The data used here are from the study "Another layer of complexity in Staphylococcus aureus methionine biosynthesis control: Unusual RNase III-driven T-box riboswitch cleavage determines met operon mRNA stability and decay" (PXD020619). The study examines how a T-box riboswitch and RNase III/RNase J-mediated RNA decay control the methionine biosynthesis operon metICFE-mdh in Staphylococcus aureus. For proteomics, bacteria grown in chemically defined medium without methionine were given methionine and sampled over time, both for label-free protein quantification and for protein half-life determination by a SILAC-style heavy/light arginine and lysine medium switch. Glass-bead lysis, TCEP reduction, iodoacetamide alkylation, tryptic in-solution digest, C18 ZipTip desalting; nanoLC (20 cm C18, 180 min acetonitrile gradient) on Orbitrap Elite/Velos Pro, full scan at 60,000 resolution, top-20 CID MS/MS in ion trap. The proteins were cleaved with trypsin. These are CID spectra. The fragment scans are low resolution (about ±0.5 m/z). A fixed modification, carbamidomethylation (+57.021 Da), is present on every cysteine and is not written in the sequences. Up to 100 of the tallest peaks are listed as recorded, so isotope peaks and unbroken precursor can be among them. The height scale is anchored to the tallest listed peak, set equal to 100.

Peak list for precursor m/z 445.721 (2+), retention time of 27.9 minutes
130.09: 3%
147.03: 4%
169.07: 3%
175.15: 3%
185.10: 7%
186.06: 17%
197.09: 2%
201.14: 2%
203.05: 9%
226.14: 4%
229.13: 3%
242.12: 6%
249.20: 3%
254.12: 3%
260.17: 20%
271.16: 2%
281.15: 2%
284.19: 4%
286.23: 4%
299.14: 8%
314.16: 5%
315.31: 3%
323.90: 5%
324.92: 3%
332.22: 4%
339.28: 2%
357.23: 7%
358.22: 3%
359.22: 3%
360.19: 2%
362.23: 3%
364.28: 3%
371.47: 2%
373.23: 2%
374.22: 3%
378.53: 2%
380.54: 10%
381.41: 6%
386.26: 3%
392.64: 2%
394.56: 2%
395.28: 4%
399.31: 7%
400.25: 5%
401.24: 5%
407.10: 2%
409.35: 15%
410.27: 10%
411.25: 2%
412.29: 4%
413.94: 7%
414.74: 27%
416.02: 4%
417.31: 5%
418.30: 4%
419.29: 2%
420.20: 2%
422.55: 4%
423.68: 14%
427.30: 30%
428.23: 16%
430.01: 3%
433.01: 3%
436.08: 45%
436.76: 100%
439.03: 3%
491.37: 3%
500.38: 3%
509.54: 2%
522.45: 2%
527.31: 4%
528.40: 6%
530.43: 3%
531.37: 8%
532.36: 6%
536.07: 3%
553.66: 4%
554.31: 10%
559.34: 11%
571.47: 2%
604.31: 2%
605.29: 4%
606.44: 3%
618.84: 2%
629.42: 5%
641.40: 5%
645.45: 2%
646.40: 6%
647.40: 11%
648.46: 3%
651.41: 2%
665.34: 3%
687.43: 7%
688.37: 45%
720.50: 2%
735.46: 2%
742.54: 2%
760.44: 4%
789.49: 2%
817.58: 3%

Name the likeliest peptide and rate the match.
TTEFGEAK[Label:13C(6)15N(2)] (very strong, 99%)

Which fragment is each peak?
436.76 precursor-H2O²⁺, 688.37 y6, 186.06 b2-NH3, 559.34 y5, 647.40 b6-H2O, 203.05 b2, 185.10 b2-H2O, 314.16 b3-H2O, 226.14 y2, 332.22 b3, 412.29 y4, 175.15 a2, 648.46 b6-H2O 13C, 665.34 b6, 789.49 y7

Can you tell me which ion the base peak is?
The peak at m/z 436.76 is the ion precursor-H2O²⁺, which here means the whole peptide after loss of water.